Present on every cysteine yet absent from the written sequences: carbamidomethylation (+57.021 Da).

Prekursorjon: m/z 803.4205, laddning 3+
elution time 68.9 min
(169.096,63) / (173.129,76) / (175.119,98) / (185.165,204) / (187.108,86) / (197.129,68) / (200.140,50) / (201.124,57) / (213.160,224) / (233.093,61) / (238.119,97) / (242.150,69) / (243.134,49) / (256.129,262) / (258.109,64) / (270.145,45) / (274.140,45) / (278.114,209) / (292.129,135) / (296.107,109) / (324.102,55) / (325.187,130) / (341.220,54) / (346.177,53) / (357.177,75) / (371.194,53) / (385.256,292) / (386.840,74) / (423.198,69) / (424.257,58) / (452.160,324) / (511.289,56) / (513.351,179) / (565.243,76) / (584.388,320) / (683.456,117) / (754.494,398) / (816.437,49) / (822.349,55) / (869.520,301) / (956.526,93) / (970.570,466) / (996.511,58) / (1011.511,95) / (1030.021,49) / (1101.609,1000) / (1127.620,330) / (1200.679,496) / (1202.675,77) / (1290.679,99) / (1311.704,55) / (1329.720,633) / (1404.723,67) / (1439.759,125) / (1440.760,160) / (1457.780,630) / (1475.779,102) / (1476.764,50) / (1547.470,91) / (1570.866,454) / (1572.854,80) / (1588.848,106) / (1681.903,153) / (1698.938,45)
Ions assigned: 175.12: y1; 385.26: y3; 513.35: y4; 584.39: y5; 683.46: y6; 754.49: y7; 869.52: y8; 970.57: y9; 1101.61: y10; 1200.68: y11; 1329.72: y12; 1457.78: y13; 1570.87: y14; 1011.51: y17++; 187.11: b2; 274.14: b3; 1311.70: y12-H2O; 1439.76: y13-H2O; 1440.76: y13-NH3; 1681.90: y15-NH3; 169.10: b2-H2O; 256.13: b3-H2O; 173.13: internal SI-CO; 200.14: internal AK; 201.12: internal SI; 242.15: internal QI; 258.11: internal QE; 292.13: internal YQ; 296.11: internal CY-CO; 324.10: internal CY; 357.18: internal QEV; 371.19: internal IQE; 452.16: internal CYQ; 565.24: internal ICYQ
Peptide matches: {"VSSICYQIQEVMTDAVAKPLR": "confident, 99%"}
Mods: only the fixed ones
Theoretical neutral mass: 2407.2240 Da
Error: +6.5 ppm
Cleavages seen: 16 of 20
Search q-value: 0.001
Source protein: ABC transporter permease (FUT82_07555, A0A0B7GVT5)
Residues: 267-287
Precursor neutral mass: 2407.240 Da
Termini: one end was not made by the enzyme
Order taken from the database: V1-S2, C5-Q7, P19-L20

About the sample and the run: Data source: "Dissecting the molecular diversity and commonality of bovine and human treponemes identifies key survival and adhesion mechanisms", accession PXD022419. Sample details: organism: Treponema phagedenis; material: cell pellet. The sample was digested using trypsin. Measured on Q Exactive.